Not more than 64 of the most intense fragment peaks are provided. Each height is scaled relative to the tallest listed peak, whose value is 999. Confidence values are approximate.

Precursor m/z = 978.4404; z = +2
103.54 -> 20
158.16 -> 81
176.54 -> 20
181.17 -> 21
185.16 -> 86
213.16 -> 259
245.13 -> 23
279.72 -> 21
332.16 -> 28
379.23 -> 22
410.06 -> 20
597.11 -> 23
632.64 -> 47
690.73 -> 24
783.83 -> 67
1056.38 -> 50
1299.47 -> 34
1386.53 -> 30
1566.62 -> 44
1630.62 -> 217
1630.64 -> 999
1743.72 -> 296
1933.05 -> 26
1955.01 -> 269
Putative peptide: VIIPFSGWC[+57.0215]DGNSNM[+15.9949]SR (0.90)
Modifications: carbamidomethylation on C9 and oxidation on M15
Elemental formula: C83H126N24O27S2
Precursor error: -0.2 ppm
Explained intensity: 66%
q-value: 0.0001
From protein: Plakophilin-1 (PKP1, Q13835)
Neutral mass: 1954.866 Da
Peak assignments:
  1056.38 y9+
  1299.47 y11+
  1386.53 y12+
  1630.64 y14+
  1743.72 y15+
  213.16 b2+
  245.13 y2-NH3+
  185.16 a2+
  332.16 internal PFS

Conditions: Organism of origin: Homo sapiens. Conditions of this sample: strain: HEK293; material: nuclear extract; extract: biotinylated RNA oligonucleotide pull-down. Digestion was done with trypsin. MS used: Q Exactive. The software merged each recognised isotope cluster into one peak at charge 1.